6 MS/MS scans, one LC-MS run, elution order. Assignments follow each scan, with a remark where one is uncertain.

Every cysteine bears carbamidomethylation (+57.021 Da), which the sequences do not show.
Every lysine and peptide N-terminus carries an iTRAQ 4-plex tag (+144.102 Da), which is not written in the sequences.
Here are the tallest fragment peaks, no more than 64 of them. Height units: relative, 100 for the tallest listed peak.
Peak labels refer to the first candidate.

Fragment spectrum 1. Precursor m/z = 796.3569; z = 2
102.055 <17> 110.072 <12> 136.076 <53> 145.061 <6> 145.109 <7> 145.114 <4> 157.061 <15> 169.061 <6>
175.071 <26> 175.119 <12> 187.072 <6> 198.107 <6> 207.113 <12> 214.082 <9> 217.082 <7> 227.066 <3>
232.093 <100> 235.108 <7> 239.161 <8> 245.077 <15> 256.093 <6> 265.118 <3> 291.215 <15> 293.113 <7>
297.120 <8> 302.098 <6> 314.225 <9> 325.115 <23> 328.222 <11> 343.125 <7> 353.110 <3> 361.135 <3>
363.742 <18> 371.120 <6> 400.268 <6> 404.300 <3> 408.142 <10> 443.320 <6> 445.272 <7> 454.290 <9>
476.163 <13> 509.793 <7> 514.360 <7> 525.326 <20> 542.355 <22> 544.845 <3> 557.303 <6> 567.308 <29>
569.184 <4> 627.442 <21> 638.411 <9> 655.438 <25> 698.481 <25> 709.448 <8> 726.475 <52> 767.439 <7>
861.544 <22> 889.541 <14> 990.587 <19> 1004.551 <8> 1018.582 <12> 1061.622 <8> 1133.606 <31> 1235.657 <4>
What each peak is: {"y(3)-H3PO4": 232.093, "imm. Y": 136.076, "b(6)": 726.475, "b(9)": 1133.606, "b(9)++": 567.308, "y(2)-H3PO4": 175.071, "a(6)": 698.481, "b(5)": 655.438, "b(4)": 542.355, "a(7)": 861.544, "a(5)": 627.442, "b(4)-NH3": 525.326, "a(8)": 990.587, "b(6)++": 363.742, "imm. E": 102.055, "internal ED": 245.077, "b(7)": 889.541, "y(5)-H3PO4": 476.163, "internal AY-CO": 207.113, "b(8)": 1018.582, "internal YED": 408.142, "b(5)-NH3": 638.411, "b(3)-NH3": 454.290, "b(6)-NH3": 709.448, "b(8)++": 509.793, "intact tag": 145.109, "internal YE": 293.113, "b(7)++": 445.272, "internal AY": 235.108, "a(4)": 514.360, "internal ED-CO": 217.082, "internal DEG": 302.098, "internal EG": 187.072, "a(3)": 443.320, "internal EG-H2O": 169.061, "internal ED-H2O": 227.066, "y(4)-H3PO4": 361.135, "internal YE-CO": 265.118}
Proposed peptides:
* RGIAIAYEDEGS(ph)S | 0.95
Organism: Mus musculus
Neutral mass: 1590.699 Da
Order taken from the database: R1-A4, E10-S13

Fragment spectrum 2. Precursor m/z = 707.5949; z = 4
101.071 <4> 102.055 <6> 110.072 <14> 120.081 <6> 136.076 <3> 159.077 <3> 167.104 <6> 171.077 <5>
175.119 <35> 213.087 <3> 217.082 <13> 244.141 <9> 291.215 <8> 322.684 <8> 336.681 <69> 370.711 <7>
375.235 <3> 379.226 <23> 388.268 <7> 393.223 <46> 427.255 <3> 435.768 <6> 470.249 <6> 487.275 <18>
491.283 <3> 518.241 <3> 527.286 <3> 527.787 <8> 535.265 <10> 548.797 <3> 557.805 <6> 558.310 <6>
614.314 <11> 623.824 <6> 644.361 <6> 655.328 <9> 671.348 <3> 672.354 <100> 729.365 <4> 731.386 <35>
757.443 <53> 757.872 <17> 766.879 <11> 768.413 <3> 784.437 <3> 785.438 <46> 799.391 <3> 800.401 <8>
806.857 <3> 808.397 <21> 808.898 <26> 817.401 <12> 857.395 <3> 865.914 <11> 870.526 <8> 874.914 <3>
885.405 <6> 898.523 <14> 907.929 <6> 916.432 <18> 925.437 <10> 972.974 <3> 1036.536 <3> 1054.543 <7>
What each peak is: {"b(5)": 672.354, "b(5)++": 336.681, "a(6)": 757.443, "b(6)": 785.438, "b(6)++": 393.223, "y(6)": 731.386, "y(1)": 175.119, "y(15)-H3PO4++ isotope": 808.898, "y(15)-H3PO4++": 808.397, "y(17)-H3PO4++": 916.432, "b(3)": 487.275, "y(14)-H3PO4++": 757.872, "b(7)": 898.523, "internal TD": 217.082, "y(11)-H3PO4++": 614.314, "y(16)-H3PO4++": 865.914, "y(4)": 535.265, "b(3)++": 244.141, "b(5)-NH3": 655.328, "y(7)-H3PO4": 800.401, "a(7)": 870.526, "b(3)-NH3": 470.249, "b(4)": 558.310, "imm. E": 102.055, "b(9)++": 557.805, "a(5)": 644.361, "y(13)-H3PO4++": 729.365, "internal TG": 159.077, "b(6)-NH3": 768.413, "y(3)": 375.235, "y(4)-NH3": 518.241, "y(14)++": 806.857, "b(8)-H2O++": 491.283, "y(18)-H3PO4++": 972.974, "y(9)-H3PO4++": 527.286, "b(9)-H2O++": 548.797}
Proposed peptides:
* RADANLLTDTGTESSPRS(ph)PVCSLR | 0.55
* RADANLLTDTGTESS(ph)PRSPVCSLR | 0.35
* RADANLLTDTGTES(ph)SPRSPVCSLR | 0.05
Organism: Mus musculus
Neutral mass: 2826.350 Da

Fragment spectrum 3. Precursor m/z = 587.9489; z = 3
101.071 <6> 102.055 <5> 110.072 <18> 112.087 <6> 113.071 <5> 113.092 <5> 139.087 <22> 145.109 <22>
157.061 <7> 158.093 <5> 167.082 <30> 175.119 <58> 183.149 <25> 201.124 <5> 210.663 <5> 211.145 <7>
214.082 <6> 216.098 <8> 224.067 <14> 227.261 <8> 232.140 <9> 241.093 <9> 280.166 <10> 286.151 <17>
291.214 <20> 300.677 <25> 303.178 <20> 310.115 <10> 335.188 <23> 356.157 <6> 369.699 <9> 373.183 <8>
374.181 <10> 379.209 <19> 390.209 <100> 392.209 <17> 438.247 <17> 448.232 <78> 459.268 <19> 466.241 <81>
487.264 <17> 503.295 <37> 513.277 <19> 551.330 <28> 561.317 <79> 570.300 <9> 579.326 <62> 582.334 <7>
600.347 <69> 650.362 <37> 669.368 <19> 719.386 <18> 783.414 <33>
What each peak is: {"y(3)": 390.209, "b(3)": 466.241, "b(4)-H2O": 561.317, "b(3)-H2O": 448.232, "y(5)": 600.347, "b(4)": 579.326, "y(1)": 175.119, "y(4)": 503.295, "b(5)": 650.362, "y(7)-H3PO4": 783.414, "a(4)": 551.330, "internal PI-CO": 183.149, "y(5)++": 300.677, "y(6)-H3PO4++": 335.188, "intact tag": 145.109, "y(2)": 303.178, "y(6)-H3PO4": 669.368, "b(2)": 379.209, "b(6)-H2O": 719.386, "a(3)": 438.247, "y(7)-H3PO4++": 392.209, "y(2)-NH3": 286.151, "b(1)": 232.140, "y(3)-NH3": 373.183, "internal SQ": 216.098, "y(5)-H2O": 582.334, "internal PI": 211.145, "imm. Q": 101.071, "imm. R-NH3": 112.087, "internal SL": 201.124, "y(1)-NH3": 158.093}
Proposed peptides:
* SFSLASSGNS(ph)PISQR | 0.99
Organism: Mus musculus
Neutral mass: 1760.825 Da
Order taken from the database: S6-S10

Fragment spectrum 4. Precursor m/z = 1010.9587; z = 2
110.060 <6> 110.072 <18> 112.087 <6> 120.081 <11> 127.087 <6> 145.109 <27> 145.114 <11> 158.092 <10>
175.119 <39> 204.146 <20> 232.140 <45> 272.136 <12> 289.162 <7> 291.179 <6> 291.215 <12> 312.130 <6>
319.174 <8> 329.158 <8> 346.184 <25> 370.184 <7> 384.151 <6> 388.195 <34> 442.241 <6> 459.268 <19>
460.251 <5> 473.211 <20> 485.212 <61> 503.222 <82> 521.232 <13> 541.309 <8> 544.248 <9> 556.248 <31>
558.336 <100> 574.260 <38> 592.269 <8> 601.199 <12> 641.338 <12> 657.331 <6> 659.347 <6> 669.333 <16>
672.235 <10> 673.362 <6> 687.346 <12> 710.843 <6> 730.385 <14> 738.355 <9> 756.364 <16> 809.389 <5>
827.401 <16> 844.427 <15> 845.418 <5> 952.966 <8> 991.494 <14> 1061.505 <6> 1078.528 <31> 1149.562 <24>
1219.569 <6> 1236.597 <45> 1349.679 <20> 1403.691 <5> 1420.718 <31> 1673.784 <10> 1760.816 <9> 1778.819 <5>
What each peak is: {"y(5)": 558.336, "b(4)-H3PO4": 503.222, "y(12)": 1236.597, "b(1)": 232.140, "y(1)": 175.119, "b(5)-H3PO4": 574.260, "b(3)-H3PO4": 388.195, "y(14)": 1420.718, "y(10)": 1078.528, "intact tag": 145.109, "y(3)": 346.184, "y(11)": 1149.562, "a(1)": 204.146, "y(13)": 1349.679, "y(4)": 459.268, "y(8)-NH3": 827.401, "y(8)": 844.427, "y(7)": 730.385, "y(9)": 991.494, "b(6)-H3PO4": 687.346, "b(4)": 601.199, "y(2)-NH3": 272.136, "imm. F": 120.081, "y(1)-NH3": 158.092, "b(5)": 672.235, "b(2)": 319.174, "y(3)-NH3": 329.158, "y(5)-NH3": 541.309, "y(2)": 289.162, "imm. R-NH3": 112.087, "y(4)-NH3": 442.241, "y(12)-NH3": 1219.569, "a(2)": 291.179, "y(6)": 673.362, "y(10)-NH3": 1061.505, "y(14)-NH3": 1403.691, "b(8)-H3PO4": 845.418}
Proposed peptides:
* SSS(ph)DALSASFNGDVLGNR | 0.95
Organism: Mus musculus
Neutral mass: 2019.903 Da
Order taken from the database: S3-D4

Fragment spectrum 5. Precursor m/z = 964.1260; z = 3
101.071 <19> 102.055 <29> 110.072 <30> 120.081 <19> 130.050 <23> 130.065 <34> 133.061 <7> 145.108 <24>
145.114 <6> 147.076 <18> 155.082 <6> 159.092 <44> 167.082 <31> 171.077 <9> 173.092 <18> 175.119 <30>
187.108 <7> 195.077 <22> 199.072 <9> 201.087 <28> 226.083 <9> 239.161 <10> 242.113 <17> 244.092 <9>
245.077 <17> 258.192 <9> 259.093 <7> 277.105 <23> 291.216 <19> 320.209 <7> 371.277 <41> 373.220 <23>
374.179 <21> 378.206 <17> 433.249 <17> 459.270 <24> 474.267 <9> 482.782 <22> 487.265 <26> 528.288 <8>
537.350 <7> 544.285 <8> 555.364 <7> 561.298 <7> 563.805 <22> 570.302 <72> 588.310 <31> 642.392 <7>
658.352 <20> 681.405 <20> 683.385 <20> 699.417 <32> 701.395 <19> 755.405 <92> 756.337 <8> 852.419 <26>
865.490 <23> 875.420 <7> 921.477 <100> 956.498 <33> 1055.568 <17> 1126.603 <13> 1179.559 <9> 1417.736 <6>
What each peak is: {"y(9)-H3PO4": 921.477, "y(7)": 755.405, "b(2)": 371.277, "b(8)": 956.498, "b(6)": 699.417, "y(1)": 175.119, "imm. E": 102.055, "intact tag": 145.108, "y(3)": 373.220, "y(6)": 658.352, "b(6)-H2O": 681.405, "internal SGP": 242.113, "b(9)": 1055.568, "y(7)++": 378.206, "b(10)": 1126.603, "y(4)": 474.267, "y(11)-H3PO4": 1179.559, "b(1)": 258.192, "b(5)": 642.392, "y(5)": 561.298, "b(4)": 555.364, "b(4)-H2O": 537.350}
Proposed peptides:
* LLPSSGPCVAEVSTAEEPS(ph)PPSTPTR | 0.99
Organism: Mus musculus
Neutral mass: 2889.356 Da
Order taken from the database: P3-S4, P7-C8, E11-S19, P24-T25

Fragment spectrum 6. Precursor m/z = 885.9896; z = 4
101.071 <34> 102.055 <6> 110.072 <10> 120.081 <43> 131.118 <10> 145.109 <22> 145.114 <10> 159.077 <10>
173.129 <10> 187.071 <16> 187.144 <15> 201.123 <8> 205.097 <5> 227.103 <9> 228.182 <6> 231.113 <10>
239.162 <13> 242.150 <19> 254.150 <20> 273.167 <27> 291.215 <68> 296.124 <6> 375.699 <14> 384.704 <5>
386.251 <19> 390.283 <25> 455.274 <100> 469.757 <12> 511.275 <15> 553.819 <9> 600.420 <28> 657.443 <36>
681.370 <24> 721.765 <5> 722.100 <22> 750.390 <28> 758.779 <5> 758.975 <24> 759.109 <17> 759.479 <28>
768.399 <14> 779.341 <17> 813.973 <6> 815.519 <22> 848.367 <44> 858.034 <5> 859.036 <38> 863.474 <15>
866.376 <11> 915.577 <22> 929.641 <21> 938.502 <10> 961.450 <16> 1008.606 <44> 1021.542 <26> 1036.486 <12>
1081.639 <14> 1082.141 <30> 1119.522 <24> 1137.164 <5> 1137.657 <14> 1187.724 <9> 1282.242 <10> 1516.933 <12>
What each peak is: {"b(3)-H3PO4": 455.274, "y(1)": 291.215, "b(6)-H2O": 848.367, "y(15)++": 1008.606, "imm. F": 120.081, "y(12)++": 859.036, "y(5)": 657.443, "imm. Q": 101.071, "y(16)++": 1082.141, "y(4)": 600.420, "y(10)++ isotope": 759.479, "b(1)": 273.167, "y(2)": 390.283, "y(10)++": 758.975, "b(9)-H2O": 1119.522, "b(5)-H3PO4": 681.370, "y(11)++": 815.519, "intact tag": 145.109, "y(13)++": 915.577, "y(6)": 929.641, "internal LQ": 242.150, "b(2)": 386.251, "b(5)": 779.341, "b(7)-H2O": 961.450, "internal GE": 187.071, "b(6)-H3PO4": 768.399, "y(17)-NH3++": 1137.657, "y(10)": 1516.933, "b(8)": 1036.486, "b(6)": 866.376, "b(8)-H3PO4": 938.502, "internal SL-CO": 173.129, "internal GT": 159.077, "internal PE": 227.103, "y(8)": 1187.724, "internal SL": 201.123, "imm. E": 102.055, "internal FG": 205.097, "y(16)+++": 721.765, "y(17)-H2O++": 1137.164}
Proposed peptides:
* QLS(ph)PESLGTLQFGELSLGKEEKGPLVK | 0.99
Organism: Mus musculus
Neutral mass: 3539.929 Da
Order taken from the database: S3-E5, L7-G8, T9-Q11, G13-E14, G18-K19, P24-L25

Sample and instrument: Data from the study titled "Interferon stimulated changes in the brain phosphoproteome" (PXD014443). Taxonomy: Mus musculus. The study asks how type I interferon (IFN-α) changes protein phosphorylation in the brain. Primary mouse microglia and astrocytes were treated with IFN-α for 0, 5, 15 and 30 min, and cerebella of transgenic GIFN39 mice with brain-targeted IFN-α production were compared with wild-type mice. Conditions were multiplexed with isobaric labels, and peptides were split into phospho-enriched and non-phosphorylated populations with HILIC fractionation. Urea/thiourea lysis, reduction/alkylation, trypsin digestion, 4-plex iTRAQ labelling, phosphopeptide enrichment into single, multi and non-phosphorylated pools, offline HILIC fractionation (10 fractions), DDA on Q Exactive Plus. Sample details: material: primary astrocytes; extract: singly phosphorylated peptides; fraction: 2. Digestion protease: trypsin.